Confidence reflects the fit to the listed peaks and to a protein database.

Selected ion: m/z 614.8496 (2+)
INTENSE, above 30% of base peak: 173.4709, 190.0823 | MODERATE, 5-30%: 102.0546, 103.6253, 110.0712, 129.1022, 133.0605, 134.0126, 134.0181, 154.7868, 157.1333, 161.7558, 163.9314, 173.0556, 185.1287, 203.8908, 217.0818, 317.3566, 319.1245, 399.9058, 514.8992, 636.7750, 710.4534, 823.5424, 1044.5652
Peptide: AIAKGVGIISEGN [very strong, 99%]
Molecular formula: C53H93N15O18
Mass error: +1.9 ppm
Share of listed intensity explained: 39%
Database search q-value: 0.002
Residues whose order the peaks leave open: A1-I2, A3-I8
Matched peaks: 133.06 y1+ | 190.08 y2+ | 319.12 y3+ | 1044.57 y11+ | 185.13 b2+ | 710.45 b8+ | 823.54 b9+ | 173.06 y2-NH3+ | 157.13 a2+ | 102.05 imm E

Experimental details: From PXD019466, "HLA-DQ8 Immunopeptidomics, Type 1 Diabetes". Organism(s): Homo sapiens. Peptides presented by HLA-DQ8 were immunopurified from one EBV-transformed B lymphoblastoid cell line to identify linear, spliced and modified peptides. The design is a single sample split into HPLC fractions, with no comparison between conditions. Sample details: material: B lymphoblastoid cells (EBV-transformed), HLA-DQ8 immunopurified peptides; extract: anti-HLA-DQ immunoaffinity, acid elution. The analysis was done without digesting the sample with a protease. The experiment used Orbitrap Fusion as its mass spectrometer.